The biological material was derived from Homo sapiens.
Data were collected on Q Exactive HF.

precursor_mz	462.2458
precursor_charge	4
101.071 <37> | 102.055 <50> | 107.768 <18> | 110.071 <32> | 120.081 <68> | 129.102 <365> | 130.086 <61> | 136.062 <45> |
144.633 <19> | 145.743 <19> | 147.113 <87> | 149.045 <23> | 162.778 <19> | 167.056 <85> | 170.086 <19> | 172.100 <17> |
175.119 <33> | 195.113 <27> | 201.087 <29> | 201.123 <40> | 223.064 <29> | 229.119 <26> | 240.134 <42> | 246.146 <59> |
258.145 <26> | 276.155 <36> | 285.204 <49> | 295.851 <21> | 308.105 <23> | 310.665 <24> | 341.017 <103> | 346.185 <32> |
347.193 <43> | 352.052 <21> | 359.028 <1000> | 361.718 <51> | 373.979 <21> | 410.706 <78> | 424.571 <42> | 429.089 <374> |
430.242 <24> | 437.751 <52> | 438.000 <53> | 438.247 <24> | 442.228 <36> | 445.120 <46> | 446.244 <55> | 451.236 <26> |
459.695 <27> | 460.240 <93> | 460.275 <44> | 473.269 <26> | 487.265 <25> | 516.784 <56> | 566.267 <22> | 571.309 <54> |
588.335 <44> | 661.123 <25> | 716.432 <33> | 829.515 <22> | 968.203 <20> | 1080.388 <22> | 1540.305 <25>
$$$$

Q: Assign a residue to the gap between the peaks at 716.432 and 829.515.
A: The match is leucine or isoleucine (L/I): gap 113.083, residue mass 113.084.

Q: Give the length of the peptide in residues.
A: A total of 15 residues.

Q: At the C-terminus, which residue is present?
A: The residue is lysine (K).

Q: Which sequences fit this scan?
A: RKS[+79.9663]HEAEVLKQLAEK
Certainty: secure

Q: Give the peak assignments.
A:
147.113	y1
276.155	y2
347.193	y3
460.275	y4
588.335	y5
716.432	y6
829.515	y7
285.204	b2
459.695	b7 2+
129.102	y1-H2O
130.086	y1-NH3
258.145	y2-H2O
571.309	y5-NH3
246.146	b4-H3PO4 2+
310.665	b5-H3PO4 2+
346.185	b6-H3PO4 2+
410.706	b7-H3PO4 2+
460.240	b8-H3PO4 2+
516.784	b9-H3PO4 2+
437.751	parent-H3PO4 4+
442.228	internal QLAE
101.071	imm. Q
102.055	imm. E
110.071	imm. H
438.000	parent-H3PO4 4+ isotope
438.247	parent-H3PO4 4+ 2nd isotope

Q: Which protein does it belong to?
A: Stathmin (STMN1, P16949), residues 61 to 75.

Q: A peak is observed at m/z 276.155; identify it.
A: The m/z 276.155 peak is y2, meaning the last 2 residues (EK), charge 1+.

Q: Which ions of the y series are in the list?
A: y1, y2, y3, y4, y5, y6 and y7.

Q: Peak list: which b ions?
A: b2 and b7.